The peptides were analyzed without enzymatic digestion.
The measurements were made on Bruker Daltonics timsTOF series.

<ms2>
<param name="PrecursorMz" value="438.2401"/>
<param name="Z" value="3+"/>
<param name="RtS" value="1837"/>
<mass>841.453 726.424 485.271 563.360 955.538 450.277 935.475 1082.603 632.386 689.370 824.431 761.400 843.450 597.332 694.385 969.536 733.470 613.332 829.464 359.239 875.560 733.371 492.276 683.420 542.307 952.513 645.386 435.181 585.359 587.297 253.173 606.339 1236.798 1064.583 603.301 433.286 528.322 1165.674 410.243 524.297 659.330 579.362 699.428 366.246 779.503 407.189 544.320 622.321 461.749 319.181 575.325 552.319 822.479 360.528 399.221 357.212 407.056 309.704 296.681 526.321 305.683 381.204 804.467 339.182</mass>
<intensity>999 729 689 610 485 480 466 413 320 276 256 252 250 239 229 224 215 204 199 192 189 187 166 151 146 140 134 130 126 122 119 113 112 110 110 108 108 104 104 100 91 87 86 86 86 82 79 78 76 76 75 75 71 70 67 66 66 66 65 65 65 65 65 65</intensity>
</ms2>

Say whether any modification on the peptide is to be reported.
No, none to report.

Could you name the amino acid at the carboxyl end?
Phenylalanine, symbol F.

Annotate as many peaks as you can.
y3 450.277 | y4 563.360 | y5 726.424 | y6 841.453 | y7 969.536 | y7++ 485.271 | y8 1082.603 | y9++ 606.339 | b5 587.297 | y6-NH3 824.431 | y7-NH3 952.513 | y8-H2O 1064.583 | y9-H2O++ 597.332 | int. LKD 357.212 | int. KDY 407.189

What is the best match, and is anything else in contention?
TELKDYLKRF (0.99)

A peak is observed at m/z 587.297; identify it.
m/z 587.297 is labelled b5, which refers to the first 5 residues (TELKD), charge 1+.

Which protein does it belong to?
Putative E3 ubiquitin-protein ligase UBR7 (UBR7, Q8N806), residues 381 to 390.

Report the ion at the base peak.
It is y6 at m/z 841.453: the last 6 residues (DYLKRF), charge 1+.

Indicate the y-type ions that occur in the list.
y3, y4, y5, y6, y7, y8 and y9.